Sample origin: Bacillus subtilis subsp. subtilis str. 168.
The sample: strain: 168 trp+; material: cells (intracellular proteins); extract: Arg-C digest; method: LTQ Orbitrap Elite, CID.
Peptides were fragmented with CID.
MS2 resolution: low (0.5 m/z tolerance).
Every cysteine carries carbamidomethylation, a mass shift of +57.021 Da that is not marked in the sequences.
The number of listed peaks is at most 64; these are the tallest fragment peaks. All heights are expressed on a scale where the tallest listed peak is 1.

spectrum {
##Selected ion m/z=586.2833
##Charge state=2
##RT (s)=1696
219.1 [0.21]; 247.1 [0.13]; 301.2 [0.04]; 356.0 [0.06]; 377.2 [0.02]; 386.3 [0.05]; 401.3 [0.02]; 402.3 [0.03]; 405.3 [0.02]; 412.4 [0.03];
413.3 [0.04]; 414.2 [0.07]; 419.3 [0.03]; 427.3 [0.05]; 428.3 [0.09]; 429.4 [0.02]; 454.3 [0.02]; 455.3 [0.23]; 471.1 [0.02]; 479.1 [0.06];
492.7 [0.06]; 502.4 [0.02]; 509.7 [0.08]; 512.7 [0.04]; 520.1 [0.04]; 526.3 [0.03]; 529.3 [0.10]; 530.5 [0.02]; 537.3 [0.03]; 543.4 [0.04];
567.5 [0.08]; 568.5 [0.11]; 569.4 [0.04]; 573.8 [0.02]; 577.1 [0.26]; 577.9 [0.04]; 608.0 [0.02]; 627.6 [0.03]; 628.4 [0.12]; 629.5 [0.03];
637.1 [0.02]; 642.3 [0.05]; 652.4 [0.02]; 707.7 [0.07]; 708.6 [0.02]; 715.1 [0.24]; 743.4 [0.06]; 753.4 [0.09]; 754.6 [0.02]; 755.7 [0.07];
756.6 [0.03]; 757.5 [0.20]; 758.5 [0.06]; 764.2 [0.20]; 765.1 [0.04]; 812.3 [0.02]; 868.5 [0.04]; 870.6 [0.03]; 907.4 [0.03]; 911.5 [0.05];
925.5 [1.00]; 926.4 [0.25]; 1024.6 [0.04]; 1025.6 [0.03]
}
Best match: FVGDTDYINK, high
Modifications: none | Intensity explained: 43% | Cleavages seen: 7 of 9 | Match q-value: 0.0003 | Taxon: Bacillus subtilis
Annotation:
y4 537.3
y5 652.4
y6 753.4
y7 868.5
y8 925.5
y9 1024.6
b2 247.1
b4 419.3
b8 911.5
y8-H2O 907.4
b4-H2O 401.3
b5-H2O 502.4
a2 219.1
precursor-H2O++ 577.1
y8 isotope 926.4